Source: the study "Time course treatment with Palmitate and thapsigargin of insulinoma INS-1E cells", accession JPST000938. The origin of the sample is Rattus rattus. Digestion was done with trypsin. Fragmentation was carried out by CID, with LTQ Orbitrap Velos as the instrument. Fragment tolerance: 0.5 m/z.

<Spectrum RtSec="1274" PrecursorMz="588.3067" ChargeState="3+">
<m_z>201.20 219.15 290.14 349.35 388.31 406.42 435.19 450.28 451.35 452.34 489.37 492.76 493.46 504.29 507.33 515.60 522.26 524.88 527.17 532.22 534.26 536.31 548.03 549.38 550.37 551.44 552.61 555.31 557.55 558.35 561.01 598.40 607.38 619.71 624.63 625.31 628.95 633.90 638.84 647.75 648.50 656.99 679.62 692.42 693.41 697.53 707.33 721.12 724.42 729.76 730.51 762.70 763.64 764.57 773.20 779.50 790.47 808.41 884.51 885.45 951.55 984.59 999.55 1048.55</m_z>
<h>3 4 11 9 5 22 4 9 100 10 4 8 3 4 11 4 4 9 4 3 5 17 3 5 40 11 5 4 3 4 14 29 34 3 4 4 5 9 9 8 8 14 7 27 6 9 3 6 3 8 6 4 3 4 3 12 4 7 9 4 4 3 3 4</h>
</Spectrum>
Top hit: (itraq8)-TTGQSN(deam)GDM(ox)VK(itraq8)
Match confidence: 98%
Precursor error: -2.6 ppm
Explained intensity: 65%
Bond coverage: 9 of 10
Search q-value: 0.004
Observed mass: 1761.898 Da
Stretches of unproven order: G3-Q4
Interpreted peaks: 349.35 = y3++, 406.42 = b1, 435.19 = y5++, 451.35 = y1, 452.34 = y1 isotope, 489.37 = b2-H2O, 492.76 = y6++, 507.33 = b2, 524.88 = b8-H2O++, 536.31 = y7++ or a3, 550.37 = y2, 551.44 = y2 isotope, 598.40 = b9-H2O++, 607.38 = b9++, 628.95 = y9++, 656.99 = b10++, 692.42 = b4, 693.41 = b4 isotope, 697.53 = y3, 779.50 = b5, 951.55 = b7, 984.59 = y6, 1048.55 = b8-H2O